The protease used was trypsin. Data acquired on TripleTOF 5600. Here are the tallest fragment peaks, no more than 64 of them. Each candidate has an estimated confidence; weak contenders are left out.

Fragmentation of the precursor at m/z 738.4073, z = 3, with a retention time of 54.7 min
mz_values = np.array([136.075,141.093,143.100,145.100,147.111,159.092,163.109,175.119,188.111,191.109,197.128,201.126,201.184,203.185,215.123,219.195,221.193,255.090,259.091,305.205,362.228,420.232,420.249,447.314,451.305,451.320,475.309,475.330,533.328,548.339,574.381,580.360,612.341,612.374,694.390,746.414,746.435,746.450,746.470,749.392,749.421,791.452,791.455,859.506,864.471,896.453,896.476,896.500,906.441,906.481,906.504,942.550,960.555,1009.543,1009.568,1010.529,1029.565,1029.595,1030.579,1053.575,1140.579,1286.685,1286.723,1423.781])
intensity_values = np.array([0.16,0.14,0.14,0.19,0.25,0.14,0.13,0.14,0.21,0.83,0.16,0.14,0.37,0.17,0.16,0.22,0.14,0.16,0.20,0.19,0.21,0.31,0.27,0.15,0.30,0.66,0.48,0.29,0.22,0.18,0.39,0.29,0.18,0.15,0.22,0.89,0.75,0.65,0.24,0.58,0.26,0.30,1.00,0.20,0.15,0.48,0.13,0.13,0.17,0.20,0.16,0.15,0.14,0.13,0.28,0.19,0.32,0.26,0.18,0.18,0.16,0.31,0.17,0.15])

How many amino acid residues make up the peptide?
It has 15 residues.

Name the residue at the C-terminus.
Lysine, i.e. K.

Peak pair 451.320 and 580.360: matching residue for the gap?
Observed difference: 129.040. Matching residue: glutamate (E). Residue mass: 129.043.

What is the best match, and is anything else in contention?
  (itraq8)-GIVGDITSLFDPNEK(itraq8), 99%

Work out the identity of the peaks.
791.46 = y4 | 746.44 = b5 | 451.32 = y1 | 475.31 = b2 | 574.38 = b3 | 580.36 = y2 | 1029.60 = b8-H2O | 694.39 = y3 | 362.23 = b1 | 859.51 = b6 | 906.48 = y5 | 447.31 = a2 | 942.55 = b7-H2O | 960.56 = b7

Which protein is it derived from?
Photosystem II D1 processing protein-H2 (Ahy_B09g100132, A0A444XWW7), residues 88 to 102.

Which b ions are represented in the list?
b1, b2, b3, b5, b6 and b7.